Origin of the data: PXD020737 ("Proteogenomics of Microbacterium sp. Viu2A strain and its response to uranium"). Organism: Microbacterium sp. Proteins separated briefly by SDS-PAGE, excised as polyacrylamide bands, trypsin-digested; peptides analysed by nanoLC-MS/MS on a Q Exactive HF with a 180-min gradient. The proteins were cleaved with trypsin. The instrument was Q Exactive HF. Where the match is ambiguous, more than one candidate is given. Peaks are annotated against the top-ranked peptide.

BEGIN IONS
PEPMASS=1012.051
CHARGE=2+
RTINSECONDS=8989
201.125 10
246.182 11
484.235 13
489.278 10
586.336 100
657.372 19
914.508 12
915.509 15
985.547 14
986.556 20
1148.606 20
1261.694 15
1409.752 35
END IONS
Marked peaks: 201.125 (a2); 246.182 (y2); 489.278 (y4); 586.336 (y5); 657.372 (y6); 914.508 (y9); 985.547 (y10); 1148.606 (y11); 1261.694 (y12)
Call: LDLSSVFLYAGSIAPGWVK (confidence 90%)
Elemental formula: C97H147N21O26; Theoretical neutral mass: 2022.0826 Da; Explained intensity: 72%; Backbone bonds with an ion: 8 of 18; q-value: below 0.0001; Precursor neutral mass: 2022.087 Da